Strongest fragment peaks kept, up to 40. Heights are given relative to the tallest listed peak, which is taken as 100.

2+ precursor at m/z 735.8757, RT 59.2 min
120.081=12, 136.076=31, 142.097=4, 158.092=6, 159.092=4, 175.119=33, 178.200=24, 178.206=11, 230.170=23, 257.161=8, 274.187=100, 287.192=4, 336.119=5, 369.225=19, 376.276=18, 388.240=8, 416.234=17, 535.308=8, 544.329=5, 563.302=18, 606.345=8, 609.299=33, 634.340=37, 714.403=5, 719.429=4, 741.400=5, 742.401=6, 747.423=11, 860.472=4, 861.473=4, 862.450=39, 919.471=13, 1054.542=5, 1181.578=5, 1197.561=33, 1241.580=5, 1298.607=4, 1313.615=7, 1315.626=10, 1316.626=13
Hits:
1. [TMT6plex]-GEFAIDGYDVR	99%
Modified residues: a TMT 6/10/11-plex tag on the N-terminus
Formula: C63[13C]4H100N15[15N]O21
Calculated mass: 1469.7353 Da
Bonds covered: 9 of 10
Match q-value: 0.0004
Source protein: Src kinase-associated phosphoprotein 2 (Skap2, Q3UND0)
Position in protein: 162-172
Protein's organism: Mus musculus
Residues whose order the peaks leave open: Y8-D9
Fragment matches: 175.119 is y1; 274.187 is y2; 609.299 is y5; 287.192 is b1; 416.234 is b2; 563.302 is b3; 634.340 is b4; 747.423 is b5; 862.450 is b6; 919.471 is b7; 1197.561 is b9; 158.092 is y1-17; 257.161 is y2-17; 388.240 is a2; 535.308 is a3; 606.345 is a4; 719.429 is a5; 336.119 is internal-DGY; 120.081 is immonium F; 136.076 is immonium Y; 230.170 is tag ion

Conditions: Source organism: Mus musculus. Conditions of this sample: run type: fraction series; material: liver; genotype: Hlcs floxed; time: 24 h fasted; tmt mix: eGFP-injected control and iCre-injected Hlcs liver knockout; fraction: 19. Protein cleavage by trypsin. How were the spectra acquired? On Orbitrap Fusion Lumos, using HCD.